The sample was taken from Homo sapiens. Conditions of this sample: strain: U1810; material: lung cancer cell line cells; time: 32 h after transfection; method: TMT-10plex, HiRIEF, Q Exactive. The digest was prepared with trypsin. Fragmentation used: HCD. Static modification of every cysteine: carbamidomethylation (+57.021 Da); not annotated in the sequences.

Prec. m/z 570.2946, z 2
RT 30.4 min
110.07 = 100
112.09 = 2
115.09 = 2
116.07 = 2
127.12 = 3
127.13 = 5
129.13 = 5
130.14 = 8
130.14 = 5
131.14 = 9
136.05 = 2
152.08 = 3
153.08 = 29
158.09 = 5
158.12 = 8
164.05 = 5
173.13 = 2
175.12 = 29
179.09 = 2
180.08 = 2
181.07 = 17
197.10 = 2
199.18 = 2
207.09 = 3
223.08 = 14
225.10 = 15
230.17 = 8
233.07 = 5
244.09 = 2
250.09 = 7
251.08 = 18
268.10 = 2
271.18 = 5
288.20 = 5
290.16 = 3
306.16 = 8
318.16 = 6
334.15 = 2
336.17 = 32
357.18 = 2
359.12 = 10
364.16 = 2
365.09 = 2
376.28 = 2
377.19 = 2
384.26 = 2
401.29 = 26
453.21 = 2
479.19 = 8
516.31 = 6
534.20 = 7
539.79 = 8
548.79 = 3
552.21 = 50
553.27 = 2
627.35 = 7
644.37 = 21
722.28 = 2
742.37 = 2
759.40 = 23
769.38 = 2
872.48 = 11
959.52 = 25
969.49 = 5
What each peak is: 110.07 imm. H, 112.09 imm. R-NH3, 153.08 a1, 158.09 y1-NH3, 175.12 y1, 181.07 b1, 244.09 DQ internal, 250.09 b2-H2O, 268.10 b2, 271.18 y2-NH3, 288.20 y2, 357.18 LDQ internal, 359.12 DQD internal, 384.26 y3-NH3, 401.29 y3, 516.31 y4, 627.35 y5-NH3, 644.37 y5, 722.28 b6-NH3, 742.37 y6-NH3, 759.40 y6, 872.48 y7, 959.52 y8
ID: (carb)-HSLDQDLLR
Est. probability: 0.99
Runners-up: none
Molecular formula: C47H78N16O17 | Error: +1.4 ppm | Share of listed intensity explained: 56% | Protein: Serine/threonine-protein kinase TAO2 (TAOK2, Q9UL54) | Organism: Homo sapiens | Precursor neutral mass: 1138.575 Da | Order not fixed by the main ion series: none